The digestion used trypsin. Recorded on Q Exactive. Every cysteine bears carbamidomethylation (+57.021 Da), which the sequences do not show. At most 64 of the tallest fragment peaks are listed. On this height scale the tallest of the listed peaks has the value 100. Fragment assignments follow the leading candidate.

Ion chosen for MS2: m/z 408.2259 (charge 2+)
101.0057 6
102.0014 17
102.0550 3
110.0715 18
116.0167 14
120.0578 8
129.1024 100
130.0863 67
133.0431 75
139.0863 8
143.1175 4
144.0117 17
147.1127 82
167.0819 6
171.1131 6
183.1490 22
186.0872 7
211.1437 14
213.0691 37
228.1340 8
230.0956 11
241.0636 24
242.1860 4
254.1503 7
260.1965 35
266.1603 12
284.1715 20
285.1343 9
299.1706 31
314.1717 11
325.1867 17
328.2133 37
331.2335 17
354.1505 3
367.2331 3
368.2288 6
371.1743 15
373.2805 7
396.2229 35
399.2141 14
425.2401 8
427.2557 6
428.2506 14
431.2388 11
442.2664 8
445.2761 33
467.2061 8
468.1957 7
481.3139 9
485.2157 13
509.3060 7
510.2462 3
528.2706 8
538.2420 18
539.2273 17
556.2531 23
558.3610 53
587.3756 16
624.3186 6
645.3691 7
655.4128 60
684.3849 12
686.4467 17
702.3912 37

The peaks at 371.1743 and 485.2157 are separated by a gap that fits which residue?
The distance between the peaks is 114.0414, which fits the residue mass of asparagine (N), 114.0429.

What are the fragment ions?
* 147.1127 = y1
* 260.1965 = y2
* 331.2335 = y3
* 445.2761 = y4
* 558.3610 = y5
* 655.4128 = y6
* 328.2133 = y6 2+
* 371.1743 = b3
* 485.2157 = b4
* 556.2531 = b5
* 129.1024 = y1-H2O
* 130.0863 = y1-NH3
* 242.1860 = y2-H2O
* 428.2506 = y4-NH3
* 467.2061 = b4-H2O
* 468.1957 = b4-NH3
* 538.2420 = b5-H2O
* 539.2273 = b5-NH3
* 133.0431 = a1
* 230.0956 = a2
* 183.1490 = internal PI-CO
* 186.0872 = internal NA
* 211.1437 = internal PI
* 228.1340 = internal IN
* 299.1706 = internal INA
* 325.1867 = internal PIN
* 396.2229 = internal PINA
* 509.3060 = internal PINAL

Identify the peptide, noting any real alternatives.
CPINALK
Estimated confidence: 99%

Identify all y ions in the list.
y1, y2, y3, y4, y5 and y6.

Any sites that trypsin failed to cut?
No missed sites.

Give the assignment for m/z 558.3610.
The peak at m/z 558.3610 comes from y5, that is, the last 5 residues (INALK), charge 1+.